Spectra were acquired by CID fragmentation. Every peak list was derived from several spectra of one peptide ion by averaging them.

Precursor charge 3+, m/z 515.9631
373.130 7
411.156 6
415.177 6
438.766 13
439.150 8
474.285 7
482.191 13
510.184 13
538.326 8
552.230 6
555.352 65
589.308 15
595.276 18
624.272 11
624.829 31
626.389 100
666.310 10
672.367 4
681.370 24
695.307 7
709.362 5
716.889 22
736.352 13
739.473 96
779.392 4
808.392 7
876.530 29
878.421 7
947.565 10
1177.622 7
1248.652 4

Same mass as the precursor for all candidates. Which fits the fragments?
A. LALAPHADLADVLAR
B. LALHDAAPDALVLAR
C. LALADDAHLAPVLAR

C.

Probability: 99%
Interpreted peaks: int(ADDA) (373.13); int(LADD) (415.18); y8^2+ (438.77); int(DDAH) (439.15); y9^2+ (474.29); y5-NH3 (538.33); y5 (555.35); y11^2+ (589.31); y12^2+ (624.83); y6 (626.39); y13-H2O^2+ (672.37); y13^2+ (681.37); y14^2+ (716.89); y7 (739.47); y8 (876.53); y9 (947.57); y11 (1177.62); y12 (1248.65)